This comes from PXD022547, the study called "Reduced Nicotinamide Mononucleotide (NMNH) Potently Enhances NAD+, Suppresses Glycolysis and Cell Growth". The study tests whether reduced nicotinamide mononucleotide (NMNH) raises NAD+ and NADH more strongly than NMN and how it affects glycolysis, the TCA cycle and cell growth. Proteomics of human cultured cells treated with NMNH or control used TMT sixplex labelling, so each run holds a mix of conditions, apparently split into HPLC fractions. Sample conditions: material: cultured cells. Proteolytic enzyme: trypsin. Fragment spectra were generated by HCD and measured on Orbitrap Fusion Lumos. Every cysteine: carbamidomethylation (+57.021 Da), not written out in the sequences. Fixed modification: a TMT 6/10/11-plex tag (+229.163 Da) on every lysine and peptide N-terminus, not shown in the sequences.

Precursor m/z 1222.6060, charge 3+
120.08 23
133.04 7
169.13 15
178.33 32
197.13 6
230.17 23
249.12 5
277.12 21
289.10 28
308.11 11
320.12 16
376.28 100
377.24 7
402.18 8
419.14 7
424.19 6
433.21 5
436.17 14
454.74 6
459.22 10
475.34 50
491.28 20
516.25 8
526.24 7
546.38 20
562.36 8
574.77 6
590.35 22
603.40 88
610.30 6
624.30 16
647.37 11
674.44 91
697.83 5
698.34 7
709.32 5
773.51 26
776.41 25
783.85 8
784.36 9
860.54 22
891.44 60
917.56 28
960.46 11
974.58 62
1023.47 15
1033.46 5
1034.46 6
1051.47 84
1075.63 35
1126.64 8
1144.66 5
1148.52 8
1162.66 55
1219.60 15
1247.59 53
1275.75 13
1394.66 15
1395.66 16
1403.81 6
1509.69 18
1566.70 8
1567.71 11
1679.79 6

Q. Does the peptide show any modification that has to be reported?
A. None to report.

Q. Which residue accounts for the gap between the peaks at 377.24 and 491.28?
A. Subtraction gives 114.04, which matches the residue mass of asparagine (N) (114.04).

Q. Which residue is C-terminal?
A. Lysine, i.e. K.

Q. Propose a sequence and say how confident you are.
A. FNVGEDCPVFDGLFEFCQLSTGGSVAGAVK (confident, 99%)

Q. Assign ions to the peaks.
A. immonium F = 120.08; immonium C(cam) = 133.04; internal-PV-CO = 169.13; internal-PV = 197.13; cleaved tag = 230.17; internal-FE-CO = 249.12; internal-FE = 277.12; internal-CQ = 289.10; internal-FC = 308.11; internal-FDG = 320.12; y1 = 376.28; b1 = 377.24; internal-CQL = 402.18; internal-FEF = 424.19; internal-FDGL = 433.21; internal-FCQ = 436.17; internal-PVFD = 459.22; y2 = 475.34; b2 = 491.28; internal-PVFDG = 516.25; y3 = 546.38; a3 = 562.36; b3 = 590.35; y4 = 603.40; b4 = 647.37; y5 = 674.44; y6 = 773.51; b5 = 776.41; y7 = 860.54; b6 = 891.44; y8 = 917.56; y9 = 974.58; a7 = 1023.47; b7-H2O = 1033.46; b7 = 1051.47; y10 = 1075.63; b8 = 1148.52; y11 = 1162.66; a9 = 1219.60; b9 = 1247.59; y12 = 1275.75; b10 = 1394.66; b10 iso1 = 1395.66; y13 = 1403.81; b11 = 1509.69; b12 = 1566.70; b12 iso1 = 1567.71; b13 = 1679.79

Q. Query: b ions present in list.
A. b1, b2, b3, b4, b5, b6, b7, b8, b9, b10, b11, b12 and b13.